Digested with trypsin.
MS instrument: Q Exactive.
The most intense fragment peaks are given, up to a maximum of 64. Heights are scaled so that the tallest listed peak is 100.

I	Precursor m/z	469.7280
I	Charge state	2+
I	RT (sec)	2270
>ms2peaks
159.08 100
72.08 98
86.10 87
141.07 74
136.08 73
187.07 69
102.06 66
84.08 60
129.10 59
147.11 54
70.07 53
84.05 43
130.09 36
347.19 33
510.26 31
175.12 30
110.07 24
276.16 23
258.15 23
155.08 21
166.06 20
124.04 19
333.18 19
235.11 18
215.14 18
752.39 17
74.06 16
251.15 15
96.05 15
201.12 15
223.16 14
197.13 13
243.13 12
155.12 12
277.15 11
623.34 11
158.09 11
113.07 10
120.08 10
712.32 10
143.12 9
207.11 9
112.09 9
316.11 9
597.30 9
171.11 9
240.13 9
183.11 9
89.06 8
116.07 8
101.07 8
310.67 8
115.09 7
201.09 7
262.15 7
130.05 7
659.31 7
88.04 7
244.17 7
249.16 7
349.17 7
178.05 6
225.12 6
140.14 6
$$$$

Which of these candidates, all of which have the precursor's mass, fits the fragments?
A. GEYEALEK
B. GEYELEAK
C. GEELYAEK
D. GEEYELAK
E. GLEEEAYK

Final answer: C, GEELYAEK.

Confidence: secure
Interpreted peaks: y1 147.11; y2 276.16; y3 347.19; y4 510.26; y5 623.34; y6 752.39; b2 187.07; b3 316.11; y1-H2O 129.10; y1-NH3 130.09; y2-H2O 258.15; a2 159.08; imm. E-H2O 84.05; imm. K-NH3 84.08; imm. L/I 86.10; imm. E 102.06; imm. Y 136.08